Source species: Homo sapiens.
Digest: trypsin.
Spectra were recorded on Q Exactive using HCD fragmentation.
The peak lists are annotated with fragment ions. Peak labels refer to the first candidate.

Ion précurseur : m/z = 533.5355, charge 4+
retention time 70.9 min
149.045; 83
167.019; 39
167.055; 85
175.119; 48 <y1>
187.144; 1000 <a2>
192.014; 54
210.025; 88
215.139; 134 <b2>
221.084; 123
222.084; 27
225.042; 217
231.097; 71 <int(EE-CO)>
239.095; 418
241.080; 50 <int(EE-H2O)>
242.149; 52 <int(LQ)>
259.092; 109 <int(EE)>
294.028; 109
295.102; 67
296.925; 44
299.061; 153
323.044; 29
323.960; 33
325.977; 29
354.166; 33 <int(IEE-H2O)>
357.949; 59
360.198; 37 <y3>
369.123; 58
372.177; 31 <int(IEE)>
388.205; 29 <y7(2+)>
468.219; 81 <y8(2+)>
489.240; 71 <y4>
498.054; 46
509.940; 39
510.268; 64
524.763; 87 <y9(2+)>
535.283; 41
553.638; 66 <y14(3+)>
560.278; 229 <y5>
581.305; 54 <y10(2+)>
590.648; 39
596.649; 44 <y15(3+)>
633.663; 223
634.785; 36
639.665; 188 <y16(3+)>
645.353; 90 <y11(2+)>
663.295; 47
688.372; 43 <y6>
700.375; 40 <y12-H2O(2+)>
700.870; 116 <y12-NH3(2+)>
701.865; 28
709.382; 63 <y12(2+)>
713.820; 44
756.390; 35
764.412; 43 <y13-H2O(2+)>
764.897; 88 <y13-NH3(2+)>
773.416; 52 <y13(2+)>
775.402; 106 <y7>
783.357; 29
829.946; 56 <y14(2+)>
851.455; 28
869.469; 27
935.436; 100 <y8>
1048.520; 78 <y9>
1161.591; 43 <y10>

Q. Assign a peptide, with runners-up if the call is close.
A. TIEELQQKILC(cam)SKAENAR
ID confidence: firm

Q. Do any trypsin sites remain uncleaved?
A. 2 in total, after K8 and K13.

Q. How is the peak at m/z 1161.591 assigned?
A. m/z 1161.591 is y10: the last 10 residues (ILCSKAENAR), charge 1+.